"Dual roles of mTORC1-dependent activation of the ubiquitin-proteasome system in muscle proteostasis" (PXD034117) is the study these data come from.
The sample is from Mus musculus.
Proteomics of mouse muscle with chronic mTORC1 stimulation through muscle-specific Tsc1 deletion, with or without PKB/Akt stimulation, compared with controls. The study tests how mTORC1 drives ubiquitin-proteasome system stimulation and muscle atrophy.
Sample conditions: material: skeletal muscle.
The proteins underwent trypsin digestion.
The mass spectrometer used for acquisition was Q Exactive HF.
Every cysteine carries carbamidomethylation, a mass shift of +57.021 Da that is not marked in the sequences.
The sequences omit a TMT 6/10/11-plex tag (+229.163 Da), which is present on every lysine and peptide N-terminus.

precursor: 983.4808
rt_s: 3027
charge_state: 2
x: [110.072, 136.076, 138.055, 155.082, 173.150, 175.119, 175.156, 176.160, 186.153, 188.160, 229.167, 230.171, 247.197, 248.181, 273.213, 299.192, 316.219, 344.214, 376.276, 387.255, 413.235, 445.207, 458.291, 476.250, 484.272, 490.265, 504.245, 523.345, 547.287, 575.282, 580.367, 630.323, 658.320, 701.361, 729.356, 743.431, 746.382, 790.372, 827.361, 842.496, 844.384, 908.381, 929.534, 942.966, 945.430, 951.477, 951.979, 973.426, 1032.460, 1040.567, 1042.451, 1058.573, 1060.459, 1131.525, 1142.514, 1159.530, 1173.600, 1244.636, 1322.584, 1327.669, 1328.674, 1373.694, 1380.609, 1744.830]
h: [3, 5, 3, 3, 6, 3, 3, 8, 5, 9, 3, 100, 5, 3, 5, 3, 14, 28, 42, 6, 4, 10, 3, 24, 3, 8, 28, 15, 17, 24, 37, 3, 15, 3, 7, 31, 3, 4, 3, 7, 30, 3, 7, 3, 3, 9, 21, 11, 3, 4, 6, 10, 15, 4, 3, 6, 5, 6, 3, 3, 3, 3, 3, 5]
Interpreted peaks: 376.276 y1 +K | 523.345 y2 +F | 580.367 y3 +G | 743.431 y4 +Y | 842.496 y5 +V | 929.534 y6 +S | 1058.573 y7 +E | 1173.600 y8 +D | 1244.636 y9 +A | 344.214 b1 +N | 504.245 b2 +C | 575.282 b3 +A | 908.381 b6 +M[+15.9949]AD | 1040.567 y7-18 | 1327.669 y10-64 | 658.320 b4-64 | 729.356 b5-64 | 844.384 b6-64 | 973.426 b7-64 | 1060.459 b8-64 | 1159.530 b9-64 | 1322.584 b10-64 | 316.219 a1 | 476.250 a2 | 547.287 a3 | 951.477 prec-64^2 | 136.076 Y immonium | 230.171 tag ion | 1328.674 y10-64 13C
Putative peptide: NCAM[+15.9949]ADESVYGFK
Assignment confidence: 99%
Next best: -
Mods: oxidation on M4
Molecular formula: C79[13C]8H134N18[15N]2O27S2
Precursor error: +4.7 ppm
Matched intensity: 75%
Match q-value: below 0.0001
From protein: Titin (Ttn, A2ASS6)
Location: 2774-2786
Taxon: Mus musculus
Precursor neutral mass: 1964.947 Da
Stretches of unproven order: none